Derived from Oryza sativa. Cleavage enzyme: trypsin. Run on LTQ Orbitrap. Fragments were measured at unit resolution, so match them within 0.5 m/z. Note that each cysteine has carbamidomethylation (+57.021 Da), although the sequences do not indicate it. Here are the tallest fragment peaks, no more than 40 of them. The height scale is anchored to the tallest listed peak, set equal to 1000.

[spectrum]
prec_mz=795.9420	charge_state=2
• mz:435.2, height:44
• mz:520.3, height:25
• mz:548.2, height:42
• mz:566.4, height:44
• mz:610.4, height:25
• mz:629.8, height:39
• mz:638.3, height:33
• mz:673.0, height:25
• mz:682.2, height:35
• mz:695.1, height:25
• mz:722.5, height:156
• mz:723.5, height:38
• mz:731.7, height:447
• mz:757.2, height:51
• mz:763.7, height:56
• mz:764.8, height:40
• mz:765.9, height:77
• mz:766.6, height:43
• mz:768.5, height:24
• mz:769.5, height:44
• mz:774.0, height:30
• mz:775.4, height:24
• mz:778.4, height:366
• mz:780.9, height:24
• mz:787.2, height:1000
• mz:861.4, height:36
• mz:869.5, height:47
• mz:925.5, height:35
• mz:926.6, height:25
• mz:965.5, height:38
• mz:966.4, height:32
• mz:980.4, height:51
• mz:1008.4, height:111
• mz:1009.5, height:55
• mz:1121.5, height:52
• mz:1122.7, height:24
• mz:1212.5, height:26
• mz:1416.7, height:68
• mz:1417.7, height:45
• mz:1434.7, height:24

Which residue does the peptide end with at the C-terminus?
R, that is, arginine.

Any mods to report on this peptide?
No.

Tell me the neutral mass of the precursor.
It is 1589.869 Da, since (m/z − 1.00728) × 2 gives that value.

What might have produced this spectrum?
EVSHIFRPFVGFR
Reliability: 99%

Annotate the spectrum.
435.2  b4-H2O
548.2  b5-H2O
566.4  b5
722.5  y6
723.5  y6 13C
731.7  y12++
787.2  prec-H2O++
869.5  b7
1008.4  y8-NH3
1009.5  y8-NH3 13C
1416.7  b12
1417.7  b12 13C